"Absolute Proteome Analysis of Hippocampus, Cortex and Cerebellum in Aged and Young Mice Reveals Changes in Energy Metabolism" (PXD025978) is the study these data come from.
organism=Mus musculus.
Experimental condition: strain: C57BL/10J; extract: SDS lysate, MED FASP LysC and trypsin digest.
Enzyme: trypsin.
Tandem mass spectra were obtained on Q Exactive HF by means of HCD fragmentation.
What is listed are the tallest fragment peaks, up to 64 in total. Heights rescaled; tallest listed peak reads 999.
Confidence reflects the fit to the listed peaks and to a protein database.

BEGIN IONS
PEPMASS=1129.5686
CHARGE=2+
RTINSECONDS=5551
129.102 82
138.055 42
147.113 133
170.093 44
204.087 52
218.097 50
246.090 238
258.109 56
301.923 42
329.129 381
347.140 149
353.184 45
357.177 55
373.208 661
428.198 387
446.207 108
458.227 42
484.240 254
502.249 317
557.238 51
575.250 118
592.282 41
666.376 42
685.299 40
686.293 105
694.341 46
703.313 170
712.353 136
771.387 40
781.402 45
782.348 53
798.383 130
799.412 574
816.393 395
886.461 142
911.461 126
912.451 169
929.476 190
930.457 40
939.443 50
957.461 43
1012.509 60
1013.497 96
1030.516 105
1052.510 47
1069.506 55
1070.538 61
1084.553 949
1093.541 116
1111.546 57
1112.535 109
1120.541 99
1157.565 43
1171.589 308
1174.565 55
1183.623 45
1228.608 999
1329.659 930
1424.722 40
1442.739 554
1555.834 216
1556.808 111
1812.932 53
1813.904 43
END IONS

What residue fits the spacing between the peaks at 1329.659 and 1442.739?
They sit 113.080 apart, and that matches leucine or isoleucine (L/I) (residue mass 113.084).

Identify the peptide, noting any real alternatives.
* NMTVEQLLTGSPTSPTVEPEK (confidence 0.99)

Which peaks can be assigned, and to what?
129.10 y1-H2O | 147.11 y1 | 218.10 a2 | 246.09 b2 | 258.11 internal-EQ | 329.13 b3-H2O | 347.14 b3 | 357.18 internal-VEQ | 373.21 y3 | 428.20 b4-H2O | 446.21 b4 | 458.23 internal-TVEQ | 484.24 y4-H2O | 502.25 y4 | 557.24 b5-H2O | 575.25 b5 | 685.30 b6-H2O | 686.29 b6-NH3 | 703.31 b6 | 781.40 y7-H2O | 798.38 b7-H2O | 799.41 y7 | 816.39 b7 | 886.46 y8 | 911.46 b8-H2O | 912.45 b8-NH3 | 929.48 b8 | 1012.51 b9-H2O | 1013.50 b9-NH3 | 1030.52 b9 | 1070.54 b10-NH3 | 1084.55 y10 | 1120.54 parent-H2O++ | 1157.57 b11-NH3 | 1171.59 y11 | 1174.57 b11 | 1228.61 y12 | 1329.66 y13 | 1424.72 y14-H2O | 1442.74 y14 | 1555.83 y15 | 1812.93 y17

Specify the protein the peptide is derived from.
(E3-independent) E2 ubiquitin-conjugating enzyme UBE2O (Ube2o, Q6ZPJ3), residues 823 to 843.

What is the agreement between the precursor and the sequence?
The calculated m/z is 1129.5647, so the error is +3.5 ppm.